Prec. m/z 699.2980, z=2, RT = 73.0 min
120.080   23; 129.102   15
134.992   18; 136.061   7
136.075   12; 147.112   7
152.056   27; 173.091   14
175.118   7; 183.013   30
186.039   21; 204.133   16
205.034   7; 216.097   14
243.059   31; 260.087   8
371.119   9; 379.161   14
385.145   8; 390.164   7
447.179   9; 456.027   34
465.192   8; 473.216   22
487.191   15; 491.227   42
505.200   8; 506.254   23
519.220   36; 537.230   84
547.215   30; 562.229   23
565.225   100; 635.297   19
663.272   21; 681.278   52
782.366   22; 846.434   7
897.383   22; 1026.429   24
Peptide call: EGGQEDFESSGAGK
Reliability: 99%
Close rivals: none in contention
Modifications: none; Formula: C56H84N16O26; Monoisotopic mass: 1396.5743 Da; Mass error: +5.1 ppm; Intensity explained: 21%; Bond coverage: 7 of 13; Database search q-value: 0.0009; Cleavage: one end was not made by the enzyme; Stretches of unproven order: E1-Q4, S9-A12
Interpreted peaks: F immonium = 120.080, y1-H2O = 129.102, y1 = 147.112, y2 = 204.133, a3 = 216.097, y6 = 506.254, y7 = 635.297, y8 = 782.366, y9 = 897.383, y10 = 1026.429

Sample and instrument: Sample species: Vibrio cholerae O1 biovar El Tor str. N16961. Conditions of this sample: material: cell lysate immunoprecipitate; genotype: wild type with empty vector control; treatment: anti-FLAG pull-down; medium: LB; time: mid-log phase. Digestion was done with trypsin. Instrument: Q Exactive Plus (fragmentation by HCD).